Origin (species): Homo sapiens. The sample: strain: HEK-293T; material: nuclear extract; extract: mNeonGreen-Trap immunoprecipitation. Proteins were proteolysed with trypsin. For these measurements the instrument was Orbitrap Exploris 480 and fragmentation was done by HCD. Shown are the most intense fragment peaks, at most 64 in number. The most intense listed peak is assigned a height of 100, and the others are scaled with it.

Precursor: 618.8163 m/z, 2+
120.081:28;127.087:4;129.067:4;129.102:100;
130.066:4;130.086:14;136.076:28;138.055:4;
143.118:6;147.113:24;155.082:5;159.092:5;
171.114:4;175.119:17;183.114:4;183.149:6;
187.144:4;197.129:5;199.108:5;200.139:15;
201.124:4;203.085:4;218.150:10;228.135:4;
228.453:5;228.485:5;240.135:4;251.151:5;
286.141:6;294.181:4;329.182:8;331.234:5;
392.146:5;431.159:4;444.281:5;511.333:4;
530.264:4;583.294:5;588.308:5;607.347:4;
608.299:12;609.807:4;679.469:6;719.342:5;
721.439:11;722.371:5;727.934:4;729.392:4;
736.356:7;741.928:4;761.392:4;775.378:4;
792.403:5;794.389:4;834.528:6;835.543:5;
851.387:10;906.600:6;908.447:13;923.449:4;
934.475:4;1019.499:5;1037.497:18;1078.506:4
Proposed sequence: AKEWDEFLAK
Probability: 99%
Alternatives: nothing close
Mods: none | Monoisotopic mass: 1235.6186 Da | Bond coverage: 8 of 9 | Protein match: Chromatin assembly factor 1 subunit A (CHAF1A, Q13111) | Residues: 665-674 | Taxon: Homo sapiens
Ion assignments:
mz,ion
147.113,y1 +K
218.150,y2 +A
331.234,y3 +L
607.347,y5 +EF
722.371,y6 +D
908.447,y7 +W
1037.497,y8 +E
583.294,y9²⁺ +K
200.139,b2 +AK
329.182,b3 +E
129.102,y1-H2O
130.086,y1-NH3
201.124,y2-NH3
183.114,b2-NH3
609.807,precursor-H2O²⁺
392.146,internal DEF
431.159,internal EWD
120.081,immonium F
159.092,immonium W